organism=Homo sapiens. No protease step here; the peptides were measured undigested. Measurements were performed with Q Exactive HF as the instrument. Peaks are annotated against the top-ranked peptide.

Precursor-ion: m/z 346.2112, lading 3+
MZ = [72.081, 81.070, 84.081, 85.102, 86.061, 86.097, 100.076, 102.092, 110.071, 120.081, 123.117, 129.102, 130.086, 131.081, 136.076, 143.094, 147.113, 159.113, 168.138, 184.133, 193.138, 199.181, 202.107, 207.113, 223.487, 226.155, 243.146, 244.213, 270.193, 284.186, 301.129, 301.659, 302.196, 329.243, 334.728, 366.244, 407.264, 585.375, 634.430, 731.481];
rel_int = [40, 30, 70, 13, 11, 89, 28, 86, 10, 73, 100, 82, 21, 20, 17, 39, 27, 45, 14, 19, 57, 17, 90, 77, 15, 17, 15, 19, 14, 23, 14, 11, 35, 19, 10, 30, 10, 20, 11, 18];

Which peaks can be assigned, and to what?
86.097: immonium L/I
129.102: y1-H2O
120.081: immonium F
84.081: immonium K-NH3
72.081: immonium V
366.244: y6++
147.113: y1
130.086: y1-NH3
585.375: int PKVFI
131.081: a2
731.481: y6
634.430: y5
407.264: y3

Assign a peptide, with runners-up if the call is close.
#1 ASFPKVFIK 99%

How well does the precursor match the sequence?
+0.1 ppm, based on a calculated m/z of 346.2112.